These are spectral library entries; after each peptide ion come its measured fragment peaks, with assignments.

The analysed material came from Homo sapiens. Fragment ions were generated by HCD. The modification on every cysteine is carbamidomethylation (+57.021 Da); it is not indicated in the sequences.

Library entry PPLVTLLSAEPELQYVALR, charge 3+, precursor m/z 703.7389
120.082 [17]
129.104 [14]
136.077 [20] = imm Y
143.083 [13]
143.119 [12] = int. VA-CO
147.114 [7]
171.114 [11] = int. VA
175.120 [32] = y(1)
183.114 [6] = int. VT-H2O
185.130 [6] = int. AL
185.166 [12] = int. LV-CO
199.109 [18] = int. EP-CO
201.125 [14] = int. VT
213.162 [7] = int. LV
215.104 [12]
227.104 [39] = int. EP
229.120 [11]
242.151 [14] = int. LQ
249.162 [6]
258.110 [51]
288.202 [6] = y(2)
308.197 [12] = b(3)
326.173 [6]
340.190 [7] = int. PEL
343.199 [17]
359.240 [23] = y(3)
371.195 [27] = int. ELQ
402.256 [11]
407.268 [26] = b(4)
413.243 [6]
418.061 [6]
456.286 [6]
458.311 [15] = y(4)
490.305 [6] = b(5)-H2O
508.318 [7] = b(5)
544.813 [53] = y(9)^2
603.394 [6] = b(6)-H2O
621.384 [61] = y(5)
660.436 [6]
690.102 [14]
734.482 [25] = b(7)
749.440 [39] = y(6)
761.141 [31]
763.134 [9]
803.505 [16] = b(8)-H2O
810.474 [20]
821.510 [15] = b(8)
862.523 [36] = y(7)
874.538 [11] = b(9)-H2O
884.510 [12]
884.996 [7]
892.554 [15] = b(9)
903.509 [11]
918.443 [11]
924.208 [100]
947.022 [6]
991.564 [20] = y(8)
1021.601 [41] = b(10)
1037.287 [40]
1039.296 [14]
1088.613 [69] = y(9)
1195.595 [5]
1247.711 [6] = b(12)
1265.403 [12]
ID confidence: 99%

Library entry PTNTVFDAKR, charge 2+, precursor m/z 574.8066
110.071 [19]
112.088 [13] = imm R-NH3
120.081 [28] = imm F
129.102 [100]
130.086 [17]
136.076 [83]
147.113 [35]
158.092 [12] = y(1)-NH3
171.113 [58] = a(2)
175.119 [95] = y(1)
181.097 [46] = b(2)-H2O
199.108 [42] = b(2)
201.124 [10] = int. TV
216.098 [16] = int. TN
219.116 [12]
226.119 [11]
234.144 [11]
237.123 [14]
240.098 [10]
244.129 [10]
245.096 [14]
248.160 [10]
261.156 [13]
265.117 [19]
275.207 [13]
284.090 [9]
292.129 [13]
295.141 [21] = b(3)-H2O
310.177 [26]
311.134 [11]
313.150 [15] = b(3)
317.192 [19]
356.074 [13]
361.243 [9]
374.251 [33] = y(3)
375.196 [12]
396.187 [14] = b(4)-H2O
396.701 [9]
414.198 [15] = b(4)
428.701 [33]
445.253 [19]
459.665 [11]
462.232 [16] = int. NTVF
483.267 [18]
489.279 [13] = y(4)
510.278 [10]
511.297 [27]
512.284 [38]
526.283 [13] = y(9)^2
528.175 [13]
536.684 [12]
537.182 [14]
556.284 [27]
565.803 [12] = precursor-H2O^2
636.346 [56] = y(5)
735.414 [30] = y(6)
792.397 [26]
794.386 [10]
836.463 [32] = y(7)
856.395 [28]
933.472 [10] = y(8)-NH3
950.505 [52] = y(8)
1034.525 [11] = y(9)-NH3
1051.552 [38] = y(9)
ID confidence: 99%

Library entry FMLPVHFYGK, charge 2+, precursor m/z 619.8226
110.072 [20] = imm H
115.915 [3]
120.074 [4]
120.081 [33] = imm F
129.102 [7] = y(1)-H2O
130.087 [5] = y(1)-NH3
130.977 [3]
135.577 [3]
136.076 [7] = imm Y
147.113 [5] = y(1)
156.514 [3]
158.097 [4]
162.537 [3]
169.133 [5]
185.287 [3]
201.123 [4]
203.118 [59]
204.135 [8] = y(2)
251.121 [100] = a(2)
262.089 [6]
279.115 [67] = b(2)
284.009 [5]
285.134 [9] = int. HF
315.924 [5]
318.806 [5]
334.188 [20] = int. PVH
362.518 [5]
412.197 [8]
424.232 [5] = y(7)^2
471.239 [11] = b(4)-H2O
472.242 [32]
481.259 [19] = int. PVHF
506.689 [6]
514.268 [10] = y(4)
551.327 [7]
555.312 [5]
591.314 [44]
637.963 [6]
651.323 [30] = y(5)
694.094 [6]
767.307 [5]
847.445 [94] = y(7)
960.537 [21] = y(8)
ID confidence: 99%

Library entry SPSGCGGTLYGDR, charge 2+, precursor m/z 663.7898
106.146 [6]
110.071 [10]
112.611 [6]
115.431 [7]
116.070 [7]
136.075 [8] = imm Y
157.097 [95] = a(2)
175.118 [38] = y(1)
185.091 [70] = b(2)
196.399 [6]
224.102 [12]
236.103 [6]
254.113 [10] = b(3)-H2O
272.125 [8] = b(3)
346.172 [12]
347.166 [31] = y(3)
387.314 [7]
389.548 [7]
473.736 [7]
510.230 [24] = y(4)
620.272 [40] = y(12)^2
623.313 [12] = y(5)
636.335 [7]
654.793 [7] = precursor-H2O^2
724.351 [11] = y(6)
763.503 [7]
781.374 [11] = y(7)
838.404 [91] = y(8)
998.425 [45] = y(9)
1055.458 [68] = y(10)
1056.442 [12]
1142.489 [100] = y(11)
1143.475 [43]
ID confidence: 99%

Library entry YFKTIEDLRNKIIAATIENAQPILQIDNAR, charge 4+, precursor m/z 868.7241
141.067 [6]
159.077 [7]
175.120 [28] = y(1)
187.072 [21]
187.145 [28]
197.130 [4]
199.182 [13]
215.140 [17]
217.083 [8]
227.177 [15]
244.094 [4]
244.130 [4] = int. AAT
246.157 [5] = y(2)
270.110 [36]
288.120 [69]
288.204 [13]
298.214 [16] = int. IIA
312.157 [5]
339.204 [14] = int. QPI
355.199 [18]
357.215 [10] = int. IAAT
360.201 [15] = y(3)
369.251 [8] = int. IIAA
373.210 [9]
383.194 [20] = b(6)-NH3^2
401.205 [13]
435.274 [12]
452.289 [21] = int. QPIL
470.300 [18]
475.229 [18] = y(4)
484.243 [9]
502.254 [11]
549.317 [32]
565.374 [15] = int. PILQI
583.385 [8]
588.314 [15] = y(5)
599.343 [5]
602.326 [17]
611.330 [7]
662.402 [26]
686.352 [6]
694.417 [4]
695.358 [28]
704.363 [17]
712.428 [6]
716.373 [19] = y(6)
746.325 [5]
791.445 [26]
826.472 [4]
829.458 [16] = y(7)
897.510 [14] = y(24)^3
906.473 [52]
1007.521 [100]
1024.072 [6] = y(19)-NH3^2
1025.569 [10]
1039.595 [82] = y(9)
1120.611 [14]
1167.655 [20] = y(10)
1221.657 [5] = y(11)-NH3
1238.693 [12] = y(11)
1352.737 [17] = y(12)
1481.780 [21] = y(13)
1594.864 [7] = y(14)
1695.914 [6] = y(15)
ID confidence: 90%